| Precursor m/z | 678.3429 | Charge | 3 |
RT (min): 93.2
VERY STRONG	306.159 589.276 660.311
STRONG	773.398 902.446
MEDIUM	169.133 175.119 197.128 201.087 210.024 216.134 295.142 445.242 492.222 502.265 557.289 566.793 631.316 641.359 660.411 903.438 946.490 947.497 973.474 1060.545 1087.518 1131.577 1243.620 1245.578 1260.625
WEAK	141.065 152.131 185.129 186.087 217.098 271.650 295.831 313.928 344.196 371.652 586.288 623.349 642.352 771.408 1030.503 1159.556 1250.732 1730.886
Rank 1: SKAGTPVFSAGGAEIAPADMR (prob. 99%)
Molecular formula: C87H141N25O29S; Calculated monoisotopic mass: 2032.0048 Da; Bond coverage: 16 of 20; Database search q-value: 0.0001; Observed mass: 2032.007 Da; Order not shown by the fragments: S1-K2, A3-G4, S9-A10, A18-D19
Assigned peaks: 169.133 is internal PV-CO, 175.119 is y1, 185.129 is internal IA, 186.087 is internal AGG, 197.128 is internal PV, 201.087 is internal AE, 216.134 is b2, 271.650 is b6²⁺, 295.142 is y5²⁺, 306.159 is y2, 344.196 is b4, 445.242 is b5, 492.222 is y4, 502.265 is b11²⁺, 557.289 is b13-H2O²⁺, 589.276 is y5, 623.349 is b7-H2O, 641.359 is b7, 660.311 is y6, 771.408 is b17²⁺, 773.398 is y7, 902.446 is y8, 946.490 is b10, 973.474 is y9, 1030.503 is y10, 1060.545 is b12, 1087.518 is y11, 1131.577 is b13, 1245.578 is y13, 1260.625 is b14

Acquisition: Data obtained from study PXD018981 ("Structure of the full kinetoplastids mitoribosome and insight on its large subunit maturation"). The study covers Leishmania tarentolae and Trypanosoma cruzi cruzi. Digestion of the proteins employed trypsin. The instrument in this experiment was Q Exactive.